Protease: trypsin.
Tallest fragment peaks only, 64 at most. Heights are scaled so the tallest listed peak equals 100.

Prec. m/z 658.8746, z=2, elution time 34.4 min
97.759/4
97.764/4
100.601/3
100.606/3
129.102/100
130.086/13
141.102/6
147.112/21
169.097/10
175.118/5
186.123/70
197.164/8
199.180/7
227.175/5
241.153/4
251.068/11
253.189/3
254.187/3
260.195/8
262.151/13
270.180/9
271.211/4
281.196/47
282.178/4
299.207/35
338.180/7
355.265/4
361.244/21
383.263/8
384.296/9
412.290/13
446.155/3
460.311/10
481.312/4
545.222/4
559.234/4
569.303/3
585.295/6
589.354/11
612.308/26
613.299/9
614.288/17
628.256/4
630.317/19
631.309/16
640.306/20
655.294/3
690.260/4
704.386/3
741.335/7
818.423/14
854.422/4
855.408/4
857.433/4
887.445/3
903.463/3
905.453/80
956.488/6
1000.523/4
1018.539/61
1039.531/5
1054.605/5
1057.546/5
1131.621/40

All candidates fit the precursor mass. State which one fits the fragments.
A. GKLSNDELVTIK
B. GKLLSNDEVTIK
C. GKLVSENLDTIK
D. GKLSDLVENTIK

B fits best. The b and y ions that match come to 11 for A, 15 for B, 10 for C and 9 for D.

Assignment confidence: 0.99
Annotation:
m/z 129.102: y1-H2O
m/z 130.086: y1-NH3
m/z 147.112: y1
m/z 169.097: b2-NH3
m/z 186.123: b2
m/z 199.180: internal LL-CO
m/z 227.175: internal LL
m/z 260.195: y2
m/z 271.211: a3
m/z 281.196: b3-H2O
m/z 282.178: b3-NH3
m/z 299.207: b3
m/z 361.244: y3
m/z 384.296: a4
m/z 412.290: b4
m/z 460.311: y4
m/z 481.312: b5-H2O
m/z 589.354: y5
m/z 704.386: y6
m/z 818.423: y7
m/z 857.433: b8
m/z 887.445: y8-H2O
m/z 905.453: y8
m/z 1000.523: y9-H2O
m/z 1018.539: y9
m/z 1039.531: b10-H2O
m/z 1057.546: b10
m/z 1131.621: y10